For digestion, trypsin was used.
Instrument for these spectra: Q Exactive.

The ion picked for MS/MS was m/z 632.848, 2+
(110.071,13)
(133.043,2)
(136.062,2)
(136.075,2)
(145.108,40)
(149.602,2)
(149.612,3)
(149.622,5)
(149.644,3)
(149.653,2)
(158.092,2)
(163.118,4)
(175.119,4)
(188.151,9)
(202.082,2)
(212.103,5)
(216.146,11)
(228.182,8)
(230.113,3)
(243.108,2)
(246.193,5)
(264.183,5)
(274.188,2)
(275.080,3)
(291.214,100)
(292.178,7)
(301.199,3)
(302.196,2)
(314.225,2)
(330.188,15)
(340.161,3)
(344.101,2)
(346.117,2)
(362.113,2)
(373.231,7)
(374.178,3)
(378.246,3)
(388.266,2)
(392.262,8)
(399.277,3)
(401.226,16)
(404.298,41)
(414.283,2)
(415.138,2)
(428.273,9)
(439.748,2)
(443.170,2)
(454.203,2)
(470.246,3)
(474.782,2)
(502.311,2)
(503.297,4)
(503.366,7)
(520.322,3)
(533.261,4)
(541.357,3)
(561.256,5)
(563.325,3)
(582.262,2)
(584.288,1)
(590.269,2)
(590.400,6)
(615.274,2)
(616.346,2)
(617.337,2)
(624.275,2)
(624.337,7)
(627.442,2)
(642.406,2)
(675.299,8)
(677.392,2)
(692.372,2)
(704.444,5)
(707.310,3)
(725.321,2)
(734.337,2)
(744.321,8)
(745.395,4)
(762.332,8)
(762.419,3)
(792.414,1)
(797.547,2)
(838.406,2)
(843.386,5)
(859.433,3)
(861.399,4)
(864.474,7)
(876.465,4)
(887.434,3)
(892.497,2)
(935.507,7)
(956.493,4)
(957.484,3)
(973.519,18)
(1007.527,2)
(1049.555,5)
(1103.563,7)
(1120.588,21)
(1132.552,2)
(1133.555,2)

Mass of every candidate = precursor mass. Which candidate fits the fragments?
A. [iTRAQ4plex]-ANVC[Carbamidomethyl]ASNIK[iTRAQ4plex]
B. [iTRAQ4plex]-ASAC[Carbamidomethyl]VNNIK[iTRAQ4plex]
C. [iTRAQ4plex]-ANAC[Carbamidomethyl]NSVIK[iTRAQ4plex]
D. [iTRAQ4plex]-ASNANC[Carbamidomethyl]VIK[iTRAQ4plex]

C; [iTRAQ4plex]-ANAC[Carbamidomethyl]NSVIK[iTRAQ4plex].

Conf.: confident
Ion assignments: 133.043 immonium C(cam); 145.108 cleaved tag; 188.151 a1; 202.082 NS internal; 216.146 b1; 274.188 y1-17; 275.080 C[Carbamidomethyl]N internal; 291.214 y1; 302.196 a2; 330.188 b2; 344.101 C[Carbamidomethyl]NS-18 internal; 346.117 NAC[Carbamidomethyl] internal; 362.113 C[Carbamidomethyl]NS internal; 373.231 a3; 401.226 b3; 404.298 y2; 503.366 y3; 533.261 a4; 561.256 b4; 590.400 y4; 624.337 precursor-17^2; 675.299 b5; 704.444 y5; 734.337 a6; 744.321 b6-18; 762.332 b6; 843.386 b7-18; 861.399 b7; 864.474 y6; 935.507 y7; 1049.555 y8